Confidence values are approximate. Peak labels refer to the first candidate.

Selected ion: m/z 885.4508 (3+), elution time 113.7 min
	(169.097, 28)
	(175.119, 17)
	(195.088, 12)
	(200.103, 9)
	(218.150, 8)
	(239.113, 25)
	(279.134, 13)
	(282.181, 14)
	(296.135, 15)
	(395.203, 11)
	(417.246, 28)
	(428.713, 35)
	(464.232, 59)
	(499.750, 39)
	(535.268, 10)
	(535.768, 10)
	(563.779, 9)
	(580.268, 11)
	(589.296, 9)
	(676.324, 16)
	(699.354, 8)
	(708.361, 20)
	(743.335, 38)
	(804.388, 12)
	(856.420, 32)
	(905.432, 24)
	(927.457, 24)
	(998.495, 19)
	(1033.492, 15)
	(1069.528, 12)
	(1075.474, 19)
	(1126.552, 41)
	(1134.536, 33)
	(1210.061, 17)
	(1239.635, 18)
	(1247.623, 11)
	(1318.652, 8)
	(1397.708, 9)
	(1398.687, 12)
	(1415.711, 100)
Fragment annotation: int PA 169.097 | y1 175.119 | int AAG 200.103 | a2 239.113 | int LPA 282.181 | y3 417.246 | b7^2 428.713 | b8^2 464.232 | b9^2 499.750 | b10^2 535.268 | b10^2 M+1 535.768 | b11^2 563.779 | b5 580.268 | y5 589.296 | y6 676.324 | y13-H2O^2 699.354 | y13^2 708.361 | b6 743.335 | y7 804.388 | b7 856.420 | y8 905.432 | b8 927.457 | b9 998.495 | y9 1033.492 | b10 1069.528 | b11 1126.552 | y10 1134.536 | b12 1239.635 | y11 1247.623 | y12 1318.652 | y13-H2O 1397.708 | y13-NH3 1398.687 | y13 1415.711
Likeliest peptide: HEIEAYLAAAGLPALTQTQSGDLER
Probability: 99%
Not ruled out: none in contention
Molecular formula: C115H184N32O40 | Mass error: -1.6 ppm | Matched intensity: 89% | Bond coverage: 18 of 24 | Protein match: Glutamate--tRNA ligase 2 (gltX2, Q5LRH2) | Order taken from the database: H1-A5, G21-D22, L23-E24

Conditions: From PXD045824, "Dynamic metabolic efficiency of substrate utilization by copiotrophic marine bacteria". Species in the dataset: Alteromonas macleodii and Ruegeria pomeroyi DSS-3. Sample details: strain: DSS-3; material: cells; medium: acetate. The protein sample was treated with trypsin for digestion. The peptides were measured on Orbitrap Fusion.